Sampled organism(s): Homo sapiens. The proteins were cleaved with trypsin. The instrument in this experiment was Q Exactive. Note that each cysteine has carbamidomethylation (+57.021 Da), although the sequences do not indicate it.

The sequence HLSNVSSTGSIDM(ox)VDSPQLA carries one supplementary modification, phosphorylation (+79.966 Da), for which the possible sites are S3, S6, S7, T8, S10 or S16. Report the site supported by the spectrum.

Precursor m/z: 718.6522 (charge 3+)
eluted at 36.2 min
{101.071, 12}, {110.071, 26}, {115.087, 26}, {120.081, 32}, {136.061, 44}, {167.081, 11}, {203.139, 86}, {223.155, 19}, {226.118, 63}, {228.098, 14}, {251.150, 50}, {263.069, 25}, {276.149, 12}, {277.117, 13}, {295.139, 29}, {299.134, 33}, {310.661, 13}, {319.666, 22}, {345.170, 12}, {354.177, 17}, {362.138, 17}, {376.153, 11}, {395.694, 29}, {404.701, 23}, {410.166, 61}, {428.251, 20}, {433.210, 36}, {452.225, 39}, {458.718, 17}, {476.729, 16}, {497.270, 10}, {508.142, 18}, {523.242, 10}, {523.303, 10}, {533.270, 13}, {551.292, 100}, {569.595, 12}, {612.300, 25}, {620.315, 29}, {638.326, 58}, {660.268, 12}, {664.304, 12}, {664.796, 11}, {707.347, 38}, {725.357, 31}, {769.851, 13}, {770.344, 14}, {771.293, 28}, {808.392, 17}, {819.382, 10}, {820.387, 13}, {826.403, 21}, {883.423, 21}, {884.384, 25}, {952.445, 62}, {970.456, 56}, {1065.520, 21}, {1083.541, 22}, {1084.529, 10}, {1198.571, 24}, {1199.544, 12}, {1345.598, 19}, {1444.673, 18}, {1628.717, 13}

The modified site is S16, giving HLSNVSSTGSIDM(ox)VDS(ph)PQLA. Checked against b10 at 970.456, b11 at 1083.541 and b12 at 1198.571: S16 fits, no fit for S10. The site that agrees with b10 at 970.456, b11 at 1083.541 and b12 at 1198.571 is S16 and not T8. On the basis of b7 at 725.357, b10 at 970.456 and b12 at 1198.571, the site that fits is S16, not S7.

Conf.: 99%
Fragment annotation:
m/z 203.139: y2
m/z 428.251: y4
m/z 251.150: b2
m/z 452.225: b4
m/z 551.292: b5
m/z 276.149: b5^2
m/z 638.326: b6
m/z 319.666: b6^2
m/z 725.357: b7
m/z 826.403: b8
m/z 883.423: b9
m/z 970.456: b10
m/z 1083.541: b11
m/z 1198.571: b12
m/z 1345.598: b13
m/z 1444.673: b14
m/z 497.270: y5-H3PO4
m/z 612.300: y6-H3PO4
m/z 620.315: b6-H2O
m/z 310.661: b6-H2O^2
m/z 707.347: b7-H2O
m/z 354.177: b7-H2O^2
m/z 808.392: b8-H2O
m/z 404.701: b8-H2O^2
m/z 433.210: b9-H2O^2
m/z 952.445: b10-H2O
m/z 476.729: b10-H2O^2
m/z 1065.520: b11-H2O
m/z 533.270: b11-H2O^2
m/z 664.304: b13-H2O^2
m/z 664.796: b13-NH3^2
m/z 1628.717: b16-H3PO4
m/z 223.155: a2
m/z 226.118: internal PQ
m/z 263.069: internal DM(ox)
m/z 362.138: internal DM(ox)V
m/z 376.153: internal IDM(ox)
m/z 508.142: internal DS(ph)PQ
m/z 101.071: imm(Q)
m/z 110.071: imm(H)